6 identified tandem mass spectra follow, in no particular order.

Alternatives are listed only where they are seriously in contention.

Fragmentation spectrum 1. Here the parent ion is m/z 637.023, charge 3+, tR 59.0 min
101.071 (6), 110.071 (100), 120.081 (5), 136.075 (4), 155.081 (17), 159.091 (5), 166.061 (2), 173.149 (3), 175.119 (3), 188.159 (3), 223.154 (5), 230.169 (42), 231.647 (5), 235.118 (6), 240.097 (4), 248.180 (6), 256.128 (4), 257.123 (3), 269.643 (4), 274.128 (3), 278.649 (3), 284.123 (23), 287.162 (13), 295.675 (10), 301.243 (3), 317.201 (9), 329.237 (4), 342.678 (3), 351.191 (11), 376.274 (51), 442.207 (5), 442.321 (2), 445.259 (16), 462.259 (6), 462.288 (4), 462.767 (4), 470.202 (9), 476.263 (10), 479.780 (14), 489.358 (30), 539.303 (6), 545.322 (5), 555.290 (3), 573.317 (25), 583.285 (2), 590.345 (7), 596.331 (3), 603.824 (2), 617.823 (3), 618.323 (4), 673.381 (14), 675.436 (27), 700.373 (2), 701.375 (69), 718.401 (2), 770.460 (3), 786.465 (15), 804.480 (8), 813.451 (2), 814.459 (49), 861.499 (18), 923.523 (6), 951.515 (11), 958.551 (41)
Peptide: (tmt)-SQQQLHPGEWLK(tmt) (near certain, 99%)
Annotated peaks:
101.071 6 imm Q
110.071 100 imm H
120.081 5 unassigned
136.075 4 unassigned
155.081 17 int(PG)
159.091 5 imm W
166.061 2 unassigned
173.149 3 unassigned
175.119 3 unassigned
188.159 3 unassigned
223.154 5 unassigned
230.169 42 whole tag
231.647 5 unassigned
235.118 6 int(HP)
240.097 4 unassigned
248.180 6 unassigned
256.128 4 unassigned
257.123 3 int(QQ)
269.643 4 unassigned
274.128 3 unassigned
278.649 3 unassigned
284.123 23 int(PGE)
287.162 13 unassigned
295.675 10 unassigned
301.243 3 unassigned
317.201 9 b(1)
329.237 4 unassigned
342.678 3 unassigned
351.191 11 unassigned
376.274 51 y(1)
442.207 5 unassigned
442.321 2 unassigned
445.259 16 b(2)
462.259 6 unassigned
462.288 4 unassigned
462.767 4 unassigned
470.202 9 int(PGEW)
476.263 10 b(6)^2
479.780 14 y(6)^2
489.358 30 y(2)
539.303 6 y(7)-18^2
545.322 5 a(3)
555.290 3 unassigned
573.317 25 b(3)
583.285 2 int(PGEWL)
590.345 7 unassigned
596.331 3 unassigned
603.824 2 unassigned
617.823 3 b(9)^2
618.323 4 b(9)^2 M+1
673.381 14 a(4)
675.436 27 y(3)
700.373 2 unassigned
701.375 69 b(4)
718.401 2 unassigned
770.460 3 unassigned
786.465 15 y(4)-18
804.480 8 y(4)
813.451 2 unassigned
814.459 49 b(5)
861.499 18 y(5)
923.523 6 a(6)
951.515 11 b(6)
958.551 41 y(6)

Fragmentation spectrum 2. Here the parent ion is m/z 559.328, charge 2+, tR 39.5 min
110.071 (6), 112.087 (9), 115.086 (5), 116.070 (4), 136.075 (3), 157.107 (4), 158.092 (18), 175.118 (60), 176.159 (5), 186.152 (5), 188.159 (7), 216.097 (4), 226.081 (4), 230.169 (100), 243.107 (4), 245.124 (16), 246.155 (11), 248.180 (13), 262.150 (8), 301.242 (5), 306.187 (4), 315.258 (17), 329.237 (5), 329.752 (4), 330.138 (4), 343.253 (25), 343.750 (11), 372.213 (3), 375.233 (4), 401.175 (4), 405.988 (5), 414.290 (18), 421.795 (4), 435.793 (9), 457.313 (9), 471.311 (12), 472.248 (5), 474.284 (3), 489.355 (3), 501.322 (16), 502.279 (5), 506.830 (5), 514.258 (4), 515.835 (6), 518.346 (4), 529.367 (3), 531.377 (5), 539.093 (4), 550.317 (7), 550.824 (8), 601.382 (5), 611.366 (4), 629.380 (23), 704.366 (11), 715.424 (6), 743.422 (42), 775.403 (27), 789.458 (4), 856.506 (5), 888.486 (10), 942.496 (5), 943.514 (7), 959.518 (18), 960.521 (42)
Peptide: (tmt)-LASQNISR (near certain, 99%)
Annotated peaks:
110.071 6 unassigned
112.087 9 imm R-17
115.086 5 unassigned
116.070 4 unassigned
136.075 3 unassigned
157.107 4 y(1)-18
158.092 18 y(1)-17
175.118 60 y(1)
176.159 5 unassigned
186.152 5 unassigned
188.159 7 unassigned
216.097 4 int(SQ)
226.081 4 unassigned
230.169 100 whole tag
243.107 4 int(QN)
245.124 16 y(2)-17
246.155 11 unassigned
248.180 13 unassigned
262.150 8 y(2)
301.242 5 unassigned
306.187 4 unassigned
315.258 17 a(1)
329.237 5 unassigned
329.752 4 unassigned
330.138 4 int(SQN)
343.253 25 b(1)
343.750 11 unassigned
372.213 3 unassigned
375.233 4 y(3)
401.175 4 int(ASQN)
405.988 5 unassigned
414.290 18 b(2)
421.795 4 unassigned
435.793 9 unassigned
457.313 9 unassigned
471.311 12 unassigned
472.248 5 y(4)-17
474.284 3 unassigned
489.355 3 unassigned
501.322 16 b(3)
502.279 5 unassigned
506.830 5 unassigned
514.258 4 unassigned
515.835 6 unassigned
518.346 4 unassigned
529.367 3 unassigned
531.377 5 unassigned
539.093 4 unassigned
550.317 7 precursor-18^2
550.824 8 unassigned
601.382 5 a(4)
611.366 4 b(4)-18
629.380 23 b(4)
704.366 11 y(6)
715.424 6 a(5)
743.422 42 b(5)
775.403 27 y(7)
789.458 4 unassigned
856.506 5 b(6)
888.486 10 unassigned
942.496 5 unassigned
943.514 7 unassigned
959.518 18 unassigned
960.521 42 unassigned

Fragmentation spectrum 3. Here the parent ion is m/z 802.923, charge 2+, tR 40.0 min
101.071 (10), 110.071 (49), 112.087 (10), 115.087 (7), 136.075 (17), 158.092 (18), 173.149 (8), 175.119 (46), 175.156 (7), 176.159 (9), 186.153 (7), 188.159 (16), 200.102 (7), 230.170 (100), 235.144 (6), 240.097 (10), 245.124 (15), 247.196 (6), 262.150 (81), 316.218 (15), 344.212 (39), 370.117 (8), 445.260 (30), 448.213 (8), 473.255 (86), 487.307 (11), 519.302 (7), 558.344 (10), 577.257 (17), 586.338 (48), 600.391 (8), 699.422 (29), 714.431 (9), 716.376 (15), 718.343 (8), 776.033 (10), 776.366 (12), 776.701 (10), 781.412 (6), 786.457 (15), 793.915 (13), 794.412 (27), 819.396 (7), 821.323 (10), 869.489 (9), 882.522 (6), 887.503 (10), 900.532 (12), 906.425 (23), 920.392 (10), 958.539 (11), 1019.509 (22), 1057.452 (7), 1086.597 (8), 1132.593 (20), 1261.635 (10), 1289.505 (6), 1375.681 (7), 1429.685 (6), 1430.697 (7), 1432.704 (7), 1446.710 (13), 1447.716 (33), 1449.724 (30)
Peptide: (tmt)-NEILSTAQQESR (near certain, 99%)
Annotated peaks:
101.071 10 imm Q
110.071 49 unassigned
112.087 10 imm R-17
115.087 7 unassigned
136.075 17 unassigned
158.092 18 y(1)-17
173.149 8 unassigned
175.119 46 y(1)
175.156 7 unassigned
176.159 9 unassigned
186.153 7 unassigned
188.159 16 unassigned
200.102 7 int(AQ)
230.170 100 whole tag
235.144 6 unassigned
240.097 10 unassigned
245.124 15 y(2)-17
247.196 6 unassigned
262.150 81 y(2)
316.218 15 a(1)
344.212 39 b(1)
370.117 8 unassigned
445.260 30 a(2)
448.213 8 unassigned
473.255 86 b(2)
487.307 11 unassigned
519.302 7 unassigned
558.344 10 a(3)
577.257 17 unassigned
586.338 48 b(3)
600.391 8 unassigned
699.422 29 b(4)
714.431 9 unassigned
716.376 15 unassigned
718.343 8 y(6)
776.033 10 unassigned
776.366 12 unassigned
776.701 10 unassigned
781.412 6 unassigned
786.457 15 b(5)
793.915 13 precursor-18^2
794.412 27 precursor-17^2
819.396 7 y(7)
821.323 10 unassigned
869.489 9 b(6)-18
882.522 6 unassigned
887.503 10 b(6)
900.532 12 unassigned
906.425 23 y(8)
920.392 10 unassigned
958.539 11 b(7)
1019.509 22 y(9)
1057.452 7 unassigned
1086.597 8 b(8)
1132.593 20 y(10)
1261.635 10 y(11)
1289.505 6 unassigned
1375.681 7 unassigned
1429.685 6 unassigned
1430.697 7 unassigned
1432.704 7 unassigned
1446.710 13 unassigned
1447.716 33 unassigned
1449.724 30 unassigned

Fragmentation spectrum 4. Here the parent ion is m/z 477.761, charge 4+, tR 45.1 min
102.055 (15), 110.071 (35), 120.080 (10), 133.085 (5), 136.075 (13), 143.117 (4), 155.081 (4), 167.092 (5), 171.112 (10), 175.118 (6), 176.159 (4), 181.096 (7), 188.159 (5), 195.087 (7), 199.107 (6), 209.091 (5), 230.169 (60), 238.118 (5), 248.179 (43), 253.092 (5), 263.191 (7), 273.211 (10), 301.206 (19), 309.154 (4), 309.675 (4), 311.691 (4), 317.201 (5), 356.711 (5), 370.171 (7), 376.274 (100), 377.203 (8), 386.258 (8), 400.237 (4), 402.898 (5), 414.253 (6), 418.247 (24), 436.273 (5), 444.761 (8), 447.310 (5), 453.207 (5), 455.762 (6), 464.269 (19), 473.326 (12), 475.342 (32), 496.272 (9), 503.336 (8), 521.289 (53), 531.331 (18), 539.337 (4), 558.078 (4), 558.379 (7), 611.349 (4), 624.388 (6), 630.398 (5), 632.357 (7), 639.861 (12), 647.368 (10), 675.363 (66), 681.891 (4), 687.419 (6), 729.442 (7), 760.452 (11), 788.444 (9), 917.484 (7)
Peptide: (tmt)-AYGPGIEPTGNM(ox)VK(tmt) (near certain, 99%)
Annotated peaks:
102.055 15 imm E
110.071 35 unassigned
120.080 10 unassigned
133.085 5 unassigned
136.075 13 imm Y
143.117 4 int(GI-28)
155.081 4 int(GP)
167.092 5 unassigned
171.112 10 int(GI)
175.118 6 unassigned
176.159 4 unassigned
181.096 7 int(PT-18)
188.159 5 unassigned
195.087 7 unassigned
199.107 6 int(PT)
209.091 5 unassigned
230.169 60 whole tag
238.118 5 unassigned
248.179 43 unassigned
253.092 5 unassigned
263.191 7 unassigned
273.211 10 a(1)
301.206 19 b(1)
309.154 4 unassigned
309.675 4 unassigned
311.691 4 y(3)^2
317.201 5 unassigned
356.711 5 unassigned
370.171 7 int(PTGN)
376.274 100 y(1)
377.203 8 unassigned
386.258 8 unassigned
400.237 4 unassigned
402.898 5 unassigned
414.253 6 unassigned
418.247 24 unassigned
436.273 5 a(2)
444.761 8 unassigned
447.310 5 unassigned
453.207 5 unassigned
455.762 6 unassigned
464.269 19 b(2)
473.326 12 unassigned
475.342 32 y(2)
496.272 9 y(7)^2
503.336 8 unassigned
521.289 53 b(3)
531.331 18 unassigned
539.337 4 unassigned
558.078 4 unassigned
558.379 7 y(3)-64
611.349 4 unassigned
624.388 6 unassigned
630.398 5 unassigned
632.357 7 unassigned
639.861 12 unassigned
647.368 10 a(5)
675.363 66 b(5)
681.891 4 unassigned
687.419 6 unassigned
729.442 7 y(5)-64
760.452 11 a(6)
788.444 9 b(6)
917.484 7 b(7)

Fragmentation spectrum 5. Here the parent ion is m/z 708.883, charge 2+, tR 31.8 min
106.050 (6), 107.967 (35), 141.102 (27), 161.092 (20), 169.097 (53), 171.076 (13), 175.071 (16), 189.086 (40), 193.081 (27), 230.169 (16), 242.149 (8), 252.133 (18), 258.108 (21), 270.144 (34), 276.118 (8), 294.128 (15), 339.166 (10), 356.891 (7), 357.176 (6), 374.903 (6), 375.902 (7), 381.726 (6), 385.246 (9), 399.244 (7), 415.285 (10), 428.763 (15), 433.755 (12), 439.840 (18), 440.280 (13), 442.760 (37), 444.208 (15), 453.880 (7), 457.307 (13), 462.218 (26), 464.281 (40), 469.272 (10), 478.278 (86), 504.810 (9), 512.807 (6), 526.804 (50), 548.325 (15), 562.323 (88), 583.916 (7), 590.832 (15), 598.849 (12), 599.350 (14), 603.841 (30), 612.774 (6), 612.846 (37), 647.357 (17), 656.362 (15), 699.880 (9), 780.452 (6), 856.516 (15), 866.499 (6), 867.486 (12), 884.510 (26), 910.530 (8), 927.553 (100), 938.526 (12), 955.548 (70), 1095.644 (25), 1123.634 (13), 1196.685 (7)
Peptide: (tmt)-ARPATASAPATSS (near certain, 99%)
Annotated peaks:
106.050 6 y(1)
107.967 35 unassigned
141.102 27 int(PA-28)
161.092 20 int(TS-28)
169.097 53 int(PA)
171.076 13 int(TS-18)
175.071 16 y(2)-18
189.086 40 int(TS)
193.081 27 y(2)
230.169 16 whole tag
242.149 8 unassigned
252.133 18 int(PAT-18)
258.108 21 unassigned
270.144 34 int(PAT)
276.118 8 y(3)-18
294.128 15 y(3)
339.166 10 unassigned
356.891 7 unassigned
357.176 6 int(PATS)
374.903 6 unassigned
375.902 7 unassigned
381.726 6 unassigned
385.246 9 unassigned
399.244 7 b(6)^2
415.285 10 unassigned
428.763 15 unassigned
433.755 12 b(7)-18^2
439.840 18 unassigned
440.280 13 b(2)-17
442.760 37 b(7)^2
444.208 15 y(5)-18
453.880 7 unassigned
457.307 13 b(2)
462.218 26 y(5)
464.281 40 unassigned
469.272 10 b(8)-18^2
478.278 86 b(8)^2
504.810 9 unassigned
512.807 6 unassigned
526.804 50 b(9)^2
548.325 15 unassigned
562.323 88 b(10)^2
583.916 7 unassigned
590.832 15 unassigned
598.849 12 unassigned
599.350 14 unassigned
603.841 30 b(11)-18^2
612.774 6 unassigned
612.846 37 b(11)^2
647.357 17 b(12)-18^2
656.362 15 b(12)^2
699.880 9 precursor-18^2
780.452 6 b(6)-17
856.516 15 a(7)
866.499 6 b(7)-18
867.486 12 b(7)-17
884.510 26 b(7)
910.530 8 unassigned
927.553 100 a(8)
938.526 12 b(8)-17
955.548 70 b(8)
1095.644 25 a(10)
1123.634 13 b(10)
1196.685 7 unassigned

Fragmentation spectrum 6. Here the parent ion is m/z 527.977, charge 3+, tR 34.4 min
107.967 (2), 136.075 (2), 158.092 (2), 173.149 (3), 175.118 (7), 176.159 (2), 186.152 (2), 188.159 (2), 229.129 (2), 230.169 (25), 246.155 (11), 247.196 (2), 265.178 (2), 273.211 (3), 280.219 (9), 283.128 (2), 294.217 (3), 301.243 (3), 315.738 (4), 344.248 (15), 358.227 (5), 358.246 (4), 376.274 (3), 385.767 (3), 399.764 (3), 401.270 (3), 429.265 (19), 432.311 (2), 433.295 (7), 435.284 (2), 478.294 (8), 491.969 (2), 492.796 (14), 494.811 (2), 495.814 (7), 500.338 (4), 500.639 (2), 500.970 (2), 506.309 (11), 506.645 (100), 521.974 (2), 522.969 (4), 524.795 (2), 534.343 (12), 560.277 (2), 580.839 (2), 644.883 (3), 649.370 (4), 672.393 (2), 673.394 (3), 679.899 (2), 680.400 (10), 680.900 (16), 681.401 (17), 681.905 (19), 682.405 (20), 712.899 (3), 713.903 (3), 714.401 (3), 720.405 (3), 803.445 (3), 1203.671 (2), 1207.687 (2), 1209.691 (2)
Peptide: (tmt)-K(tmt)QM(ox)ADTGK(tmt) (very likely, 90%)
Annotated peaks:
107.967 2 unassigned
136.075 2 unassigned
158.092 2 unassigned
173.149 3 unassigned
175.118 7 unassigned
176.159 2 unassigned
186.152 2 unassigned
188.159 2 unassigned
229.129 2 unassigned
230.169 25 whole tag
246.155 11 unassigned
247.196 2 unassigned
265.178 2 unassigned
273.211 3 unassigned
280.219 9 unassigned
283.128 2 unassigned
294.217 3 b(1)^2
301.243 3 unassigned
315.738 4 unassigned
344.248 15 unassigned
358.227 5 unassigned
358.246 4 b(2)^2
376.274 3 y(1)
385.767 3 unassigned
399.764 3 unassigned
401.270 3 unassigned
429.265 19 unassigned
432.311 2 unassigned
433.295 7 y(2)
435.284 2 unassigned
478.294 8 unassigned
491.969 2 unassigned
492.796 14 unassigned
494.811 2 unassigned
495.814 7 unassigned
500.338 4 unassigned
500.639 2 unassigned
500.970 2 unassigned
506.309 11 unassigned
506.645 100 precursor-64^3
521.974 2 precursor-18^3
522.969 4 unassigned
524.795 2 b(5)^2
534.343 12 y(3)
560.277 2 unassigned
580.839 2 unassigned
644.883 3 unassigned
649.370 4 y(4)
672.393 2 unassigned
673.394 3 unassigned
679.899 2 unassigned
680.400 10 unassigned
680.900 16 unassigned
681.401 17 unassigned
681.905 19 unassigned
682.405 20 unassigned
712.899 3 unassigned
713.903 3 unassigned
714.401 3 unassigned
720.405 3 y(5)
803.445 3 y(6)-64
1203.671 2 unassigned
1207.687 2 unassigned
1209.691 2 unassigned

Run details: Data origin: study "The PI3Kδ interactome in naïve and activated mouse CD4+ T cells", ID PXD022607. The specimen is from Mus musculus. Conditions of this sample: material: CD4+ T cell blasts; extract: streptavidin affinity purification; mixed: p110δ-AviTag vs control pull-down, unstimulated vs TCR-stimulated. Digestion was done with trypsin. MS instrument: Q Exactive Plus | fragmentation: HCD.